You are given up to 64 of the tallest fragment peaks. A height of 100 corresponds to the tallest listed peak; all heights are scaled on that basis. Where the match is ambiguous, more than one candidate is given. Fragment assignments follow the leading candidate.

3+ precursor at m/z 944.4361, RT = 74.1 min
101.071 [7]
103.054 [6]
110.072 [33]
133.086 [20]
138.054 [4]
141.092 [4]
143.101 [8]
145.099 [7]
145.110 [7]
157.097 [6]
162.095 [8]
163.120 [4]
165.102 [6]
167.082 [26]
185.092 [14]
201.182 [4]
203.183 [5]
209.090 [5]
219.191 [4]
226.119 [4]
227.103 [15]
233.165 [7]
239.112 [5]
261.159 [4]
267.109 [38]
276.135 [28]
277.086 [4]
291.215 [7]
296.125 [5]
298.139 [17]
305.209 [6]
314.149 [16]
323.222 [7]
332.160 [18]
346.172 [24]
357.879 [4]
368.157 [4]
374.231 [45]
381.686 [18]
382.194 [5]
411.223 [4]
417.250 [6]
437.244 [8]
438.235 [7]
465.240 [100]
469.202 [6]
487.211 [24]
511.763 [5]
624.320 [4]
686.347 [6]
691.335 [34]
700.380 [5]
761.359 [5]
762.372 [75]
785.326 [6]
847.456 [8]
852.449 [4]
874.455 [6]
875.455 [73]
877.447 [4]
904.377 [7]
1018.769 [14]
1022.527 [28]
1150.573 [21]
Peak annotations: 101.071 imm Q | 110.072 imm H | 157.097 int. PS-28 | 167.082 int. PS-18 | 185.092 int. PS | 209.090 int. PE-18 | 226.119 int. QP | 227.103 int. PE | 233.165 int. LF-28 | 239.112 int. HE-28 | 261.159 int. LF | 267.109 int. HE | 276.135 int. FQ | 277.086 int. M[+15.9949]E | 298.139 int. PEA | 305.209 intact tag | 314.149 int. PSF-18 | 332.160 int. PSF | 368.157 int. HET | 411.223 int. PEAL | 437.244 a_1 | 465.240 b_1 | 469.202 y_4-18 | 487.211 y_4 | 686.347 int. PEALFQ | 691.335 b_3 | 762.372 b_4 | 847.456 a_5 | 875.455 b_5 | 904.377 y_8 | 1022.527 b_6 | 1150.573 b_7
Suggested sequence: [+304.2054]-C[+57.0215]PEALFQPSFLGM[+15.9949]ESC[+57.0215]GIHETT
P(correct): 85%
Alternatives: other (confidence 15%)
Monoisotopic mass: 2830.2919 Da
Explained intensity: 71%
Bond coverage: 8 of 21
Specificity: one end was not made by the enzyme
Order not shown by the fragments: P2-E3, P8-E14, S15-I18, H19-T22

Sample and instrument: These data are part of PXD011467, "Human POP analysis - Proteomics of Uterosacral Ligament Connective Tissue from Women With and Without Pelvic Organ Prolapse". The origin of the sample is Homo sapiens. Sample details: material: uterosacral ligament connective tissue. Digestion protease: trypsin. Instrument used: Q Exactive.